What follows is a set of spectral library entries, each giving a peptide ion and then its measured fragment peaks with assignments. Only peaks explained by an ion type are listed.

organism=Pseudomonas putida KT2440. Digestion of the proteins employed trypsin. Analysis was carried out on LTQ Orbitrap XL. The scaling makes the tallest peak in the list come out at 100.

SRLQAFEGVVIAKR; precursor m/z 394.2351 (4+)
120.081 100 imm. F
175.119 22 y1
227.114 3 b2-NH3
244.140 6 b2
293.705 11 y5²⁺
357.225 6 b3
371.750 14 y7²⁺
374.251 47 y3
427.264 17 y8-H2O²⁺
436.272 9 y8²⁺
485.280 18 b4
487.334 36 y4
528.327 18 a5
539.295 3 b5-NH3
556.320 28 b5
586.402 32 y5
742.491 11 y7
Est. probability: 99%